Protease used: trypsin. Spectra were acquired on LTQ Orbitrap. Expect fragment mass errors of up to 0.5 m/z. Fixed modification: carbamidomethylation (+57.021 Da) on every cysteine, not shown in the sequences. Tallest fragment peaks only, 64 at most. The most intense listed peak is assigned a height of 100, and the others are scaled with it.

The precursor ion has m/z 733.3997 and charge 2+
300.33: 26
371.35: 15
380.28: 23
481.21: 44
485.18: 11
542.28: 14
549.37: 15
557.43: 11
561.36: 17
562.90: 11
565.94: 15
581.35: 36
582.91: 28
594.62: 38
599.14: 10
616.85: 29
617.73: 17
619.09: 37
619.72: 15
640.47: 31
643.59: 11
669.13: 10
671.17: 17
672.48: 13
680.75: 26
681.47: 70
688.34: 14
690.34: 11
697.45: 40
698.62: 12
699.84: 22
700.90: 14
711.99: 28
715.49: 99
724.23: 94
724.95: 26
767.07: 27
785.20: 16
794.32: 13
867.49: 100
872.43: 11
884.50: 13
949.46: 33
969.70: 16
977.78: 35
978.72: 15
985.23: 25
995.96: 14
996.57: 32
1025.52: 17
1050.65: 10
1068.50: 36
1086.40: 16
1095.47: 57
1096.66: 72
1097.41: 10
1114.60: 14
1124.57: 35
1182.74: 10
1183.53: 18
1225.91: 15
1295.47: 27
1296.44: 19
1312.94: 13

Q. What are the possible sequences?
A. EVIQEWSLTNIK[Label:13C(6)] - 99%

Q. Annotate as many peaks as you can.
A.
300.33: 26 [?]
371.35: 15 [?]
380.28: 23 [y3]
481.21: 44 [y4]
485.18: 11 [?]
542.28: 14 [?]
549.37: 15 [?]
557.43: 11 [?]
561.36: 17 [?]
562.90: 11 [y9^2]
565.94: 15 [?]
581.35: 36 [b5-H2O]
582.91: 28 [?]
594.62: 38 [?]
599.14: 10 [?]
616.85: 29 [?]
617.73: 17 [?]
619.09: 37 [?]
619.72: 15 [?]
640.47: 31 [?]
643.59: 11 [?]
669.13: 10 [y11^2]
671.17: 17 [?]
672.48: 13 [?]
680.75: 26 [?]
681.47: 70 [y6]
688.34: 14 [?]
690.34: 11 [?]
697.45: 40 [?]
698.62: 12 [?]
699.84: 22 [?]
700.90: 14 [?]
711.99: 28 [?]
715.49: 99 [?]
724.23: 94 [precursor-H2O^2]
724.95: 26 [?]
767.07: 27 [?]
785.20: 16 [?]
794.32: 13 [?]
867.49: 100 [y7]
872.43: 11 [b7]
884.50: 13 [?]
949.46: 33 [?]
969.70: 16 [?]
977.78: 35 [?]
978.72: 15 [?]
985.23: 25 [?]
995.96: 14 [?]
996.57: 32 [y8]
1025.52: 17 [?]
1050.65: 10 [?]
1068.50: 36 [b9-H2O]
1086.40: 16 [?]
1095.47: 57 [?]
1096.66: 72 [?]
1097.41: 10 [?]
1114.60: 14 [?]
1124.57: 35 [y9]
1182.74: 10 [?]
1183.53: 18 [b10-NH3]
1225.91: 15 [?]
1295.47: 27 [?]
1296.44: 19 [?]
1312.94: 13 [?]

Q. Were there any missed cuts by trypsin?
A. None were missed.